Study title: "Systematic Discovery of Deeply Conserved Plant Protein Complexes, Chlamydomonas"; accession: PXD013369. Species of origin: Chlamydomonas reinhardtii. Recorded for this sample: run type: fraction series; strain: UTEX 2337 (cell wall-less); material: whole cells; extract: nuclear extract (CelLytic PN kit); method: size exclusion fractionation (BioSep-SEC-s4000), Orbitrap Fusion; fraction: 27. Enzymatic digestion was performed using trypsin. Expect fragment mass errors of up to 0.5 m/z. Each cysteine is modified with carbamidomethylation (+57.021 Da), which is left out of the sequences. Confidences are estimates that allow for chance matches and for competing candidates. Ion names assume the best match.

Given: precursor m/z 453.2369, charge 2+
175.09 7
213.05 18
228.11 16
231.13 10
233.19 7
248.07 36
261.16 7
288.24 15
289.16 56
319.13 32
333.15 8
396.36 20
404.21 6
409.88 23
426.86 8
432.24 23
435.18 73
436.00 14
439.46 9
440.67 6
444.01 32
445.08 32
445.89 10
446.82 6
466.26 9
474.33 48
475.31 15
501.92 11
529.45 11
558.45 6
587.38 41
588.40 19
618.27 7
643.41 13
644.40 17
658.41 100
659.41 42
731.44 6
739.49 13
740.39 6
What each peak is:
175.09,y1
288.24,y2
474.33,y3
587.38,y4
658.41,y5
409.88,y6(2+)
248.07,b2
319.13,b3
432.24,b4
618.27,b5
731.44,b6
404.21,a4
444.01,precursor-18(2+)
445.08,precursor-17(2+)
475.31,y3+i
588.40,y4+i
659.41,y5+i
Proposed peptide: SCALWLR
Confidence: 99%
Lower-ranked matches: none in contention
Modified residues: only the fixed ones
Precursor error: +0.4 ppm
Share of listed intensity explained: 58%
Cleavages seen: 6 of 6
Taxon: Chlamydomonas reinhardtii
Order not shown by the fragments: none